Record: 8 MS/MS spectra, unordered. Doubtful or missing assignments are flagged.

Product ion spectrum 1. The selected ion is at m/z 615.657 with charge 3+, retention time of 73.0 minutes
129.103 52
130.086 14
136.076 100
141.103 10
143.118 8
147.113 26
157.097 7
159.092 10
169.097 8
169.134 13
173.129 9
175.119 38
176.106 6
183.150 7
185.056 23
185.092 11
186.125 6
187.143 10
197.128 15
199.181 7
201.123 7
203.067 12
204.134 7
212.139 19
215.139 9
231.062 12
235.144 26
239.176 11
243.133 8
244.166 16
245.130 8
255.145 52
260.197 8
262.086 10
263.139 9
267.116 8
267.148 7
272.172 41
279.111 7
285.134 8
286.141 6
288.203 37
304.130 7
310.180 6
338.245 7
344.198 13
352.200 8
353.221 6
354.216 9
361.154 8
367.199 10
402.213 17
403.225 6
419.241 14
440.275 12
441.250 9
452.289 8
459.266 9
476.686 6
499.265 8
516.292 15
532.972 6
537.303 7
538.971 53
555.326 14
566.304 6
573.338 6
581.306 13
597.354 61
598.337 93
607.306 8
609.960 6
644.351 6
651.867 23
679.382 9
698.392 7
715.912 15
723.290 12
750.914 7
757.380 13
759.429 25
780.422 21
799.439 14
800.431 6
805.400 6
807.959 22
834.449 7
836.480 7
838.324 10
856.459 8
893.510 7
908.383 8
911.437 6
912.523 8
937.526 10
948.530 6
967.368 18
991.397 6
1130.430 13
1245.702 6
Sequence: DDPSKPVH(cam)LTAFLGYK (favoured)
Explained peaks:
- y1-H2O, 129.10
- y1-NH3, 130.09
- immonium Y, 136.08
- y1, 147.11
- a2, 203.07
- b2, 231.06
- y2, 310.18
- y3, 367.20
- y14³⁺, 538.97
- y11²⁺, 651.87
- y6, 698.39
- y12²⁺, 715.91
- y13-NH3²⁺, 750.91
- y13²⁺, 759.43
- y7, 799.44
- y14²⁺, 807.96
- y15-H2O²⁺, 856.46
- y8, 912.52

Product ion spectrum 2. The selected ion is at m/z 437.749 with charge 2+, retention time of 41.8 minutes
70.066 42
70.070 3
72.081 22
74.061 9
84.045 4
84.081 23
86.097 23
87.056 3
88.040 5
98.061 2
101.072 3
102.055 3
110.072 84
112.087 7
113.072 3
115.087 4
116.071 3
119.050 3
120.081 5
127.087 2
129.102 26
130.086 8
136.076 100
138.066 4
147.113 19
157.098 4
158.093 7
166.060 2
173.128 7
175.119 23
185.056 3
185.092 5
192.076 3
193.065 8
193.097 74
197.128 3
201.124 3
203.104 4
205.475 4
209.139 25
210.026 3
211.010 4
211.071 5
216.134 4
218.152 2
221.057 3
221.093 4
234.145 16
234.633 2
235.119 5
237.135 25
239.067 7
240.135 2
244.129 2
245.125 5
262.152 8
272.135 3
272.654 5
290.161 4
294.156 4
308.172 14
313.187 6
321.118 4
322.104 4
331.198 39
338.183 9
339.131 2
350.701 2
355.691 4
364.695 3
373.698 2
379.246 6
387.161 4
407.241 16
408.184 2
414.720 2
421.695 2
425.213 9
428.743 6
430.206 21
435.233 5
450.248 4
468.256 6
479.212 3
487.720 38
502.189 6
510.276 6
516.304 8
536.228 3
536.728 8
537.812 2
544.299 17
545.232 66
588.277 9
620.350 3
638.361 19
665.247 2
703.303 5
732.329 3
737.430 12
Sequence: HVGIHPSK (secure)
Monoisotopic mass: 873.4821 Da
Explained intensity: 46%
Bond coverage: 7 of 7
Explained peaks:
- immonium P, 70.07
- immonium V, 72.08
- immonium K-NH3, 84.08
- immonium L/I, 86.10
- immonium H, 110.07
- y1-H2O, 129.10
- y1-NH3, 130.09
- y1, 147.11
- a2, 209.14
- y2-H2O, 216.13
- y2, 234.15
- y4²⁺, 234.63
- b2, 237.14
- b5²⁺, 272.65
- b3, 294.16
- internal-GIH, 308.17
- y3-H2O, 313.19
- y3, 331.20
- b7-H2O²⁺, 355.69
- b7²⁺, 364.70
- a4, 379.25
- b4, 407.24
- parent-H2O²⁺, 428.74
- internal-IHPS, 435.23
- y4-H2O, 450.25
- y4, 468.26
- a5, 516.30
- b5, 544.30
- y6-H2O, 620.35
- y6, 638.36
- y7, 737.43

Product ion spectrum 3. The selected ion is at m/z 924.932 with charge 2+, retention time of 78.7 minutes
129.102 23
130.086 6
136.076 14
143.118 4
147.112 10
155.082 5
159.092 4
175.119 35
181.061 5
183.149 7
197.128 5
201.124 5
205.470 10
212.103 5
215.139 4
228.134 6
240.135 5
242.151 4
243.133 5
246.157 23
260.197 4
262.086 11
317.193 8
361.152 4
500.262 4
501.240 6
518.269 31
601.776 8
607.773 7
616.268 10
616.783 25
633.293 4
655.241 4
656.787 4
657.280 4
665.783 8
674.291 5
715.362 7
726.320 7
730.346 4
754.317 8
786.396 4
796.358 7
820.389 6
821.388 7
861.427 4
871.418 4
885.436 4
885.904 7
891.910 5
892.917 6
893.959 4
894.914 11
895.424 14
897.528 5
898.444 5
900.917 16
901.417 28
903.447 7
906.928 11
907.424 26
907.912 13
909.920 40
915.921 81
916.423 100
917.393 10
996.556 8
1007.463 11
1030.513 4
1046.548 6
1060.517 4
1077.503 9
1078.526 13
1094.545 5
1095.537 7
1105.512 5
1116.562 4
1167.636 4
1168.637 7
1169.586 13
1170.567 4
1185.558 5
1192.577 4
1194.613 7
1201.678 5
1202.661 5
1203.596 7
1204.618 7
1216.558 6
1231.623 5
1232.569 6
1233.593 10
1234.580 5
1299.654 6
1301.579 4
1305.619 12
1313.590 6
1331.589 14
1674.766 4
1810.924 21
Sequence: YGPIADVSIVYDQQSR and a potassium ion in place of a proton (+37.956 Da), position not fixed by the fragments (probable)
Explained peaks:
- immonium Y, 136.08
- y1, 175.12
- y4-H2O, 500.26
- y4-NH3, 501.24
- y4, 518.27
- y5-NH3, 616.27
- y5, 633.29
- b6, 655.24
- y11-NH3²⁺, 665.78
- y11²⁺, 674.29
- a7, 726.32
- b7, 754.32
- y6, 796.36
- y7, 895.42
- parent-H2O²⁺, 915.92
- parent-NH3²⁺, 916.42
- y9-NH3, 1078.53
- y9, 1095.54
- y10, 1194.61
- b11, 1216.56
- b12-H2O, 1313.59
- b12, 1331.59
- b15, 1674.77

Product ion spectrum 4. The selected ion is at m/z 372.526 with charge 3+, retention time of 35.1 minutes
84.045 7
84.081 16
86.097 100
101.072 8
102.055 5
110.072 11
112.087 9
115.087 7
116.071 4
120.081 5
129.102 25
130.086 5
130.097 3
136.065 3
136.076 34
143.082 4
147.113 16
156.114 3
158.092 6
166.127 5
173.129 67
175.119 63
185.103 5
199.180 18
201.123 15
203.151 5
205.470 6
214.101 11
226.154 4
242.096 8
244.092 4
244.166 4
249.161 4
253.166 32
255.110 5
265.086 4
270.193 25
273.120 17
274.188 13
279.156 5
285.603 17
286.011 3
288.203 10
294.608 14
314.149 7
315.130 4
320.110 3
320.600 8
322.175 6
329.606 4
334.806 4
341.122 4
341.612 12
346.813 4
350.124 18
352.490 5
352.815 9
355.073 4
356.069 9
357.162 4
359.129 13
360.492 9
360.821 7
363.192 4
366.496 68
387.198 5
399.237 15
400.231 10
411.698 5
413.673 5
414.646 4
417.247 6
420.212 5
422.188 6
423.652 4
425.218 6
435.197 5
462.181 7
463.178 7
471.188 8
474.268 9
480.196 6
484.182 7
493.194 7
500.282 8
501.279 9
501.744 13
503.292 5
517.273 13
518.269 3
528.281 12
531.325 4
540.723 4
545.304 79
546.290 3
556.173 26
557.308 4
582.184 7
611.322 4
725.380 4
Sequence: LYNNH(cam)EIR (favoured)
Explained peaks:
- immonium E-H2O, 84.05
- immonium L/I, 86.10
- immonium E, 102.06
- immonium H, 110.07
- immonium R-NH3, 112.09
- immonium Y, 136.08
- y1-NH3, 158.09
- y1, 175.12
- a2, 249.16
- y2-H2O, 270.19
- y2, 288.20
- y5²⁺, 363.19
- y3-H2O, 399.24
- y6-NH3²⁺, 411.70
- y3, 417.25
- y6²⁺, 420.21
- y7²⁺, 501.74
- y4, 611.32
- y5, 725.38

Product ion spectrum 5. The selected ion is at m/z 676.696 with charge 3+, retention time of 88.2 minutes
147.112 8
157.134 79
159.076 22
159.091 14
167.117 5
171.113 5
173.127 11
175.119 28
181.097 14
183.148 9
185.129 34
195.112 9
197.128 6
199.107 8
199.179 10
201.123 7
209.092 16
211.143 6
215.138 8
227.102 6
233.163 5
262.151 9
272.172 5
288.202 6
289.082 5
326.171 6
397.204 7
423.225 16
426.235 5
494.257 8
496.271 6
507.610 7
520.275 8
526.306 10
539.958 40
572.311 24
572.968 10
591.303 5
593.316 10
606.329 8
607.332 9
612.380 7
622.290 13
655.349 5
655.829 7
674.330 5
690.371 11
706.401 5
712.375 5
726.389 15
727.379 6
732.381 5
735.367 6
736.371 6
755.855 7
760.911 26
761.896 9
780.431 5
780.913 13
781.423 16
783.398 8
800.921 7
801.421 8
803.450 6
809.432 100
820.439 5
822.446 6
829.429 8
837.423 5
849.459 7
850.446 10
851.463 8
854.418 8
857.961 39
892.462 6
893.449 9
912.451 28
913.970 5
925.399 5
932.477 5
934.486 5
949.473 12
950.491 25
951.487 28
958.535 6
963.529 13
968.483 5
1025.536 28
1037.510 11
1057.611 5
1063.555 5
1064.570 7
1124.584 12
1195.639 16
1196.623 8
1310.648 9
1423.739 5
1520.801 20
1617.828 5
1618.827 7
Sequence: AIEPPPLDAVIE(cam)AEHTLR (favoured)
Explained peaks:
- a2, 157.13
- b2-H2O, 167.12
- internal-AV, 171.11
- y1, 175.12
- internal-PL-CO, 183.15
- b2, 185.13
- internal-PP, 195.11
- internal-TL-H2O, 197.13
- internal-EP-CO, 199.11
- internal-EP-H2O, 209.09
- internal-PL, 211.14
- internal-TL, 215.14
- internal-EP, 227.10
- y2, 288.20
- internal-PLD, 326.17
- internal-PLDA, 397.20
- internal-PPLD, 423.23
- internal-PPLDA, 494.26
- internal-PLDAV, 496.27
- internal-PPPLD, 520.28
- y4, 526.31
- y5, 655.35
- y11²⁺, 655.83
- y12²⁺, 712.38
- y6, 726.39
- y13²⁺, 760.91
- y14-NH3²⁺, 800.92
- y14-NH3²⁺ isotope, 801.42
- y14²⁺, 809.43
- y15-NH3²⁺, 849.46
- y15²⁺, 857.96
- y7, 912.45
- y16-NH3²⁺, 913.97
- y8, 1025.54
- y9, 1124.58
- y10, 1195.64
- y11, 1310.65
- y12, 1423.74
- y13, 1520.80
- y14, 1617.83
- y14 isotope, 1618.83

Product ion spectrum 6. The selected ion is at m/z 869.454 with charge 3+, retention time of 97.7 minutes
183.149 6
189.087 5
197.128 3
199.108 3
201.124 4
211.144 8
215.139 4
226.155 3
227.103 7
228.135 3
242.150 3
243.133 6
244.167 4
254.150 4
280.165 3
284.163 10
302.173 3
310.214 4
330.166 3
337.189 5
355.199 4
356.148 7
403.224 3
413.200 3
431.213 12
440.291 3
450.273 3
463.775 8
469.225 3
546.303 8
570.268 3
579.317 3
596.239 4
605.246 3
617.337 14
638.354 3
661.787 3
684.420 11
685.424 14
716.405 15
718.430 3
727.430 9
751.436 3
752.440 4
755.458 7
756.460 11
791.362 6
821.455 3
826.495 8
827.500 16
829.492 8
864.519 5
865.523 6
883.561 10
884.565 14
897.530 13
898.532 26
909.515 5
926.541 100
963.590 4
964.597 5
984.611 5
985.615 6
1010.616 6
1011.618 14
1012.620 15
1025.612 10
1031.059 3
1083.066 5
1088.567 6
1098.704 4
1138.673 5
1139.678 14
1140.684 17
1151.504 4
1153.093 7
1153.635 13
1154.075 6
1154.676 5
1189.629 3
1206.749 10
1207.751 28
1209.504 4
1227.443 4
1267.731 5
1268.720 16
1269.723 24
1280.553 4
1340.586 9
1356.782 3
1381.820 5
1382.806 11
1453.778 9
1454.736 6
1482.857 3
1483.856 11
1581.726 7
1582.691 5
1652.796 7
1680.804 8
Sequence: TSIEDQDELSSLLQVPLVAGTVNR + a sodium ion in place of a proton (+21.982 Da) (site open) (probable)
Explained peaks:
- b2, 189.09
- internal-VAG, 228.14
- b3-H2O, 284.16
- b3, 302.17
- internal-VPL, 310.21
- internal-SIE, 330.17
- b4-H2O, 413.20
- b4, 431.21
- y9²⁺, 463.78
- y5, 546.30
- y6, 617.34
- y7, 716.41
- y8, 829.49
- y9-NH3, 909.52
- y9, 926.54
- y10, 1025.61
- y19²⁺, 1031.06
- y20²⁺, 1088.57
- y21²⁺, 1153.09
- b11-H2O, 1209.50
- b12, 1340.59
- b14, 1581.73
- a15, 1652.80
- b15, 1680.80

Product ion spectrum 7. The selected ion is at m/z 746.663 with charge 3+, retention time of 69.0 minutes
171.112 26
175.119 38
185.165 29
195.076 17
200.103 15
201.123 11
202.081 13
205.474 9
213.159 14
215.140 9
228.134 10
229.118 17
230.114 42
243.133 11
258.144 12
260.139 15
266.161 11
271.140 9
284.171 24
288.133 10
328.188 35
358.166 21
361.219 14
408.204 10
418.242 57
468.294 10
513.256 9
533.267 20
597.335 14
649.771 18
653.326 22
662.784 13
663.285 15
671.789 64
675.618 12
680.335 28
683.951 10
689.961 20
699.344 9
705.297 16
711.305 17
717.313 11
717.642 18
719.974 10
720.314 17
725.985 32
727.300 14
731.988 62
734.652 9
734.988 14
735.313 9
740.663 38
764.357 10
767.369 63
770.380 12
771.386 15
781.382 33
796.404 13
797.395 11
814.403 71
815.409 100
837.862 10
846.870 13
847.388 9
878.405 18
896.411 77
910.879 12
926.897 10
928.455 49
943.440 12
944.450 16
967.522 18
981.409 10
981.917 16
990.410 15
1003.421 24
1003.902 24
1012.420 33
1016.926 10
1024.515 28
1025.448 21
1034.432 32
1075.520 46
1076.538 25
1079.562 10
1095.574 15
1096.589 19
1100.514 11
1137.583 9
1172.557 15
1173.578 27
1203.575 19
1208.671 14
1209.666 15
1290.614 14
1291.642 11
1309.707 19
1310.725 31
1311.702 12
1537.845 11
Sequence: GLSEDTTEETLKESFDGSVR with a calcium ion in place of two protons (+37.947 Da); the site is not settled (probable)
Explained peaks:
- b2, 171.11
- y1, 175.12
- b3, 258.14
- y3, 361.22
- y4, 418.24
- y5, 533.27
- b12-H2O²⁺, 662.78
- b12-H2O²⁺ isotope, 663.29
- b12²⁺, 671.79
- y6, 680.34
- y18³⁺, 689.96
- b13-H2O²⁺, 727.30
- parent-H2O³⁺, 740.66
- y7, 767.37
- y8-H2O, 878.41
- y8, 896.41
- b16²⁺, 910.88
- y17-H2O²⁺, 981.92
- y9, 1024.52
- y18²⁺, 1034.43
- y10, 1137.58

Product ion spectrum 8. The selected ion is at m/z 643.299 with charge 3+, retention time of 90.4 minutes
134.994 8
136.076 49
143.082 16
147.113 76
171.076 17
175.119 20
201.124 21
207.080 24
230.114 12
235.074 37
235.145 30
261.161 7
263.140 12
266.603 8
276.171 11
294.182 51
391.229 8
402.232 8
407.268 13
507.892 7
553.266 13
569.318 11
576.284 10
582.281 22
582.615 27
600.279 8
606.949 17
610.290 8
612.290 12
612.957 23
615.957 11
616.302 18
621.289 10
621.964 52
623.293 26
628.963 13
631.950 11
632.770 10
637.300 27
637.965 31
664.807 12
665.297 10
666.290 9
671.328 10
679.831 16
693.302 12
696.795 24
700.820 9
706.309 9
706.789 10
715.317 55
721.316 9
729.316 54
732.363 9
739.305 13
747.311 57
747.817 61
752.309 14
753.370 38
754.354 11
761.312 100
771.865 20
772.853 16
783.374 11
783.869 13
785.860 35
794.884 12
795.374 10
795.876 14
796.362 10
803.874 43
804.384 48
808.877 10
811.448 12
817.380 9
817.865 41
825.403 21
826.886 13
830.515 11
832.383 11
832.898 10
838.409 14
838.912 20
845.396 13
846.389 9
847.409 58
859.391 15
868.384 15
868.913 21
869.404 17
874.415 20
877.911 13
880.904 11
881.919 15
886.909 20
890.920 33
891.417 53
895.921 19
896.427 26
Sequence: M(ox)SSTFIGNSTAIQELFK, carrying a calcium ion in place of two protons (+37.947 Da) at an undetermined site (probable)
Explained peaks:
- y1, 147.11
- b2-CH4SO, 171.08
- a2, 207.08
- b2, 235.07
- y2-H2O, 276.17
- y2, 294.18
- y3, 407.27
- parent-CH4SO³⁺, 621.96
- y11²⁺, 623.29
- parent-H2O³⁺, 637.30
- b6-H2O, 665.30
- y12-NH3²⁺, 671.33
- y12²⁺, 679.83
- y13²⁺, 753.37
- y14-H2O²⁺, 794.88
- y14-NH3²⁺, 795.37
- y14-NH3²⁺ isotope, 795.88
- y15-H2O²⁺, 838.41
- y15-H2O²⁺ isotope, 838.91
- y15²⁺, 847.41
- y7-NH3, 869.40
- y16-H2O²⁺, 881.92
- y16²⁺, 890.92
- y16²⁺ isotope, 891.42

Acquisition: The sample was prepared from Homo sapiens. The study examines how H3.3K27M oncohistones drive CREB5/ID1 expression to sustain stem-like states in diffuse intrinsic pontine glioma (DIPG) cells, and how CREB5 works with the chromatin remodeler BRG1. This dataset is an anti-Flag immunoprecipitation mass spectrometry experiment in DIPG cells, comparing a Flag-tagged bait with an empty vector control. Cleavage enzyme: trypsin. Spectra were recorded on Q Exactive HF using HCD fragmentation.